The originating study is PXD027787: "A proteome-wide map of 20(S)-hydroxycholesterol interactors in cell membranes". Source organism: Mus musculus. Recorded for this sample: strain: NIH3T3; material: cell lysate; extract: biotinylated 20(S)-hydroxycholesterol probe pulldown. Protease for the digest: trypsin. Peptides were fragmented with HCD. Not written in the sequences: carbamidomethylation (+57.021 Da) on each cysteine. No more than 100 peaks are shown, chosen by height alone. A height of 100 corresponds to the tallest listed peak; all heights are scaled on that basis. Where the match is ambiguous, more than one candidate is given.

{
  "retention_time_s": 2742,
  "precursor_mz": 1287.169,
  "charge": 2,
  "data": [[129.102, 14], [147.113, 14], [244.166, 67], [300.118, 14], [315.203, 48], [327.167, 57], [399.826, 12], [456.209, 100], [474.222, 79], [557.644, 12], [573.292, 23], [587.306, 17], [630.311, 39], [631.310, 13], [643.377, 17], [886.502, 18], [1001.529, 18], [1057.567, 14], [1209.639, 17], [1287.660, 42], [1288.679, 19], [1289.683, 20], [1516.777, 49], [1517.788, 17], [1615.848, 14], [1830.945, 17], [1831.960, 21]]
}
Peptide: [+43.0058]-ISTEVGITNVDLSTVDKDQSIAPK
Probability correct: 0.90
Modifications: carbamylation on the N-terminus
Formula: C109H185N29O42
Monoisotopic mass: 2572.3232 Da
Explained intensity: 79%
Bond coverage: 12 of 23
Protein match: Dolichyl-diphosphooligosaccharide--protein glycosyltransferase subunit 2 (Rpn2, Q9DBG6)
Species: Mus musculus
Observed mass: 2572.323 Da
Peak assignments: 456.209 [b4-H2O], 474.222 [b4], 244.166 [y2], 327.167 [b3-H2O], 1516.777 [y14], 315.203 [y3], 630.311 [b6], 573.292 [b5], 1831.960 [y17 13C], 1001.529 [y9], 886.502 [y8], 1830.945 [y17], 1517.788 [y14 13C], 643.377 [y6], 1615.848 [y15], 129.102 [a1], 147.113 [y1], 631.310 [b6 13C]